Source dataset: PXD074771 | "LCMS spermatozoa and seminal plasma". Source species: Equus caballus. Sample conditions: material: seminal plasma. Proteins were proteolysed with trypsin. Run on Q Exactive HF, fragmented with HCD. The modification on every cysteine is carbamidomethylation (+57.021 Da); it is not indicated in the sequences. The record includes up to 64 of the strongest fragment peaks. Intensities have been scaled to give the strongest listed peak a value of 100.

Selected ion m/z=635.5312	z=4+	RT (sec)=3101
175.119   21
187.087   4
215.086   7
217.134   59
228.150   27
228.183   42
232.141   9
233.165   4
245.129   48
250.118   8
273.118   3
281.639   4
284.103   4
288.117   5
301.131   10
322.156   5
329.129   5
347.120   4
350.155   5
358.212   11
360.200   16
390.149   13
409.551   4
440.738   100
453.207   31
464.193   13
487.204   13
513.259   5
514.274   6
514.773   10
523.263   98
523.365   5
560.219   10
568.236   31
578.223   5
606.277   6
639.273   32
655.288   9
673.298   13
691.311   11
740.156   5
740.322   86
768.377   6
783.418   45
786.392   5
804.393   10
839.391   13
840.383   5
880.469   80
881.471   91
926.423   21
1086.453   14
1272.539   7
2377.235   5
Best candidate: CTTAGSLLWNYWCSVTADYDR (99%)
Theoretical neutral mass: 2538.0944 Da; Error: +0.5 ppm; Measured neutral mass: 2538.096 Da
Labelled peaks: {"y1": 175.119, "y2-NH3": 273.118, "int TAD": 288.117, "y3": 453.207, "int WNY": 464.193, "b6-H2O": 560.219, "y4": 568.236, "b6": 578.223, "y5": 639.273, "b7-H2O": 673.298, "b7": 691.311, "y6": 740.322, "b8": 804.393, "y7": 839.391, "y8": 926.423, "y9": 1086.453, "y10": 1272.539}